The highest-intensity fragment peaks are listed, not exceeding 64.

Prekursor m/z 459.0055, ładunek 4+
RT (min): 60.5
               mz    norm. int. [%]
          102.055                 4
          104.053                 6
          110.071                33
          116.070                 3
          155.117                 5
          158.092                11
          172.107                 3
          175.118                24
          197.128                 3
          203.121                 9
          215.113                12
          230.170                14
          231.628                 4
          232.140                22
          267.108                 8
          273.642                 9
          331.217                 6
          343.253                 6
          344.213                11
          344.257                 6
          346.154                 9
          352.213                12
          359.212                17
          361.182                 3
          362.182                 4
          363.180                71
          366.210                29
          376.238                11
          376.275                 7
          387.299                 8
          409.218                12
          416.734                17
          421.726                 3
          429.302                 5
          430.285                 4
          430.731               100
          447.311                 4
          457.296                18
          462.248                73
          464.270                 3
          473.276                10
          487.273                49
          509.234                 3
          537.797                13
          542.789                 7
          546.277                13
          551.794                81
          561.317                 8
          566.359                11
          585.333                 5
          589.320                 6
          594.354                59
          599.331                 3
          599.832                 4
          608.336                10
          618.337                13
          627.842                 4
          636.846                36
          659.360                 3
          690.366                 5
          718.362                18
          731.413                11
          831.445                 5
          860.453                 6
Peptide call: [+229.1629]-NLHHELELGVVMGR
Certainty: 0.99
Modified residues: a TMT 6/10/11-plex tag on the N-terminus
Molecular formula: C77[13C]4H134N23[15N]O22S
Calculated monoisotopic mass: 1831.9930 Da
Error: -0.0 ppm
Intensity explained: 77%
Cleavages seen: 13 of 13
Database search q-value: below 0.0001
Protein's organism: Felis catus
Measured neutral mass: 1831.993 Da
Order not shown by the fragments: none
Fragment assignments: E immonium 102.055, M immonium 104.053, H immonium 110.071, y1-NH3 158.092, y1 175.118, y2-NH3 215.113, whole tag 230.170, y4++ 231.628, y2 232.140, HE internal 267.108, b1 344.213, y3-NH3 346.154, y3 363.180, b4++ 366.210, b5-H2O++ 421.726, a2 429.302, b5++ 430.731, b2 457.296, y4 462.248, b6++ 487.273, HELE internal 509.234, b7-H2O++ 542.789, b7++ 551.794, y5 561.317, a3 566.359, b3 594.354, b8-H2O++ 599.331, b8-H2O++ isotope 599.832, b8++ 608.336, y6 618.337, b9-H2O++ 627.842, b9++ 636.846, b4 731.413, b5 860.453

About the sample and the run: Source species: Felis catus. Sample conditions: material: kidney cortex. enzyme=trypsin. Instrument: Orbitrap Fusion Lumos.